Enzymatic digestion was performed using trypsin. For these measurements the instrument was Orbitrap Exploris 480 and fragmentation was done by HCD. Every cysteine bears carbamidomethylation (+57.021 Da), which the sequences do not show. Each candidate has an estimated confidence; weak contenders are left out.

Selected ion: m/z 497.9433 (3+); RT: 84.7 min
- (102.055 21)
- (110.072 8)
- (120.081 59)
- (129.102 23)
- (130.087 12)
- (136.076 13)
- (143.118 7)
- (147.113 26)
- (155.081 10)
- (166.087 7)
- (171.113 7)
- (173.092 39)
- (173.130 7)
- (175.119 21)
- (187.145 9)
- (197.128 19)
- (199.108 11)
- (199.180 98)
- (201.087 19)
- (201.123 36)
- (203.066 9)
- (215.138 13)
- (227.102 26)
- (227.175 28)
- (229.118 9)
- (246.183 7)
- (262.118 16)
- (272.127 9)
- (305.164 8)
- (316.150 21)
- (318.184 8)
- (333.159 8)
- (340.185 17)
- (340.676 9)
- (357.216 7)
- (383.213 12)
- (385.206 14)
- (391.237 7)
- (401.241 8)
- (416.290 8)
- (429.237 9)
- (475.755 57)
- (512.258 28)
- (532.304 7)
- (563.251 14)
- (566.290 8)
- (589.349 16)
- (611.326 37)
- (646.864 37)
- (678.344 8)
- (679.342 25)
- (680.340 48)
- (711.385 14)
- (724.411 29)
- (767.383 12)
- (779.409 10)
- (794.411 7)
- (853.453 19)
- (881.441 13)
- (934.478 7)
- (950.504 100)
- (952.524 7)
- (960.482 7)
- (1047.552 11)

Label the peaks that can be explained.
y(8) at 950.504; a(2) at 199.180; y(8)(2+) at 475.755; y(5) at 611.326; y(6) at 724.411; b(2) at 227.175; y(4) at 512.258; ISD internal at 316.150; imm E at 102.055; y(1) at 175.119; y(7) at 853.453; IPE internal at 340.185; y(3) at 383.213; b(4) at 429.237; imm H at 110.072; a(4) at 401.241; y(9)(2+) at 532.304

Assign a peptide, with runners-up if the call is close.
IISDIPEIVEAHR, 0.99

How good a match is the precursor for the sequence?
Referenced to the computed m/z of 497.9437, the error is -0.8 ppm.

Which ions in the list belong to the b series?
b2 and b4.